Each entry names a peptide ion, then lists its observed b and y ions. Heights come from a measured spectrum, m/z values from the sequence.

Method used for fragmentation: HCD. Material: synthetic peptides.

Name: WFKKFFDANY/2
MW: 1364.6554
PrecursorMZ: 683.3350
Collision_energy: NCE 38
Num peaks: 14
182.081 999 y1+
296.124 437 y2+
334.155 489 b2+
367.161 66 y3+
462.250 184 b3+
500.258 79 b7++
590.345 227 b4+
737.413 838 b5+
884.482 631 b6+
904.420 206 y7+
999.509 446 b7+
1032.515 208 y8+
1070.546 172 b8+
1179.583 84 y9+

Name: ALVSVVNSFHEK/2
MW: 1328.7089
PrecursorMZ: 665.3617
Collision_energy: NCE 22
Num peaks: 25
147.113 46 y1+
185.128 544 b2+
276.155 108 y2+
284.197 320 b3+
371.229 177 b4+
413.214 102 y3+
430.717 12 y7++
470.297 193 b5+
480.251 36 y8++
523.767 423 y9++
560.283 83 y4+
569.366 113 b6+
573.301 999 y10++
629.843 99 y11++
647.315 167 y5+
683.409 27 b7+
761.358 391 y6+
770.441 33 b8+
860.426 825 y7+
917.509 12 b9+
959.495 232 y8+
1046.526 746 y9+
1054.568 79 b10+
1145.595 211 y10+
1183.611 45 b11+

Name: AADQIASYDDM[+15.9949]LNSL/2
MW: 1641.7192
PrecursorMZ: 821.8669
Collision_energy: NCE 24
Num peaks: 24
132.102 90 y1+
143.081 79 b2+
219.134 645 y2+
258.108 195 b3+
333.177 210 y3+
386.167 786 b4+
446.261 90 y4+
499.251 999 b5+
570.288 832 b6+
593.296 87 y5+
657.320 339 b7+
708.323 104 y6+
820.384 154 b8+
823.350 96 y7+
935.411 80 b9+
986.414 283 y8+
1050.438 86 b10+
1073.446 494 y9+
1144.483 402 y10+
1197.473 197 b11+
1257.567 80 y11+
1310.557 170 b12+
1424.600 165 b13+
1511.632 45 b14+

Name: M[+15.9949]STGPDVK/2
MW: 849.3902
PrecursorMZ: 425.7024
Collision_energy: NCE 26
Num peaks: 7
147.113 410 y1+
235.075 382 b2+
246.181 999 y2+
515.282 405 y5+
605.224 123 b6+
616.330 514 y6+
703.362 181 y7+

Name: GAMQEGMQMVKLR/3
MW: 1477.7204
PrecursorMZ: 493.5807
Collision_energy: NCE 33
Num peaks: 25
129.066 300 b2+
175.119 429 y1+
208.653 18 y3++
258.187 37 y4++
260.106 753 b3+
288.203 377 y2+
323.707 63 y5++
387.736 212 y6++
388.165 32 b4+
416.298 753 y3+
453.257 189 y7++
481.767 919 y8++
515.366 655 y4+
517.208 20 b5+
546.289 999 y9++
574.229 21 b6+
610.318 440 y10++
646.407 779 y5+
675.838 255 y11++
705.269 22 b7+
774.465 500 y6+
905.506 69 y7+
962.527 322 y8+
1091.570 200 y9+
1219.629 12 y10+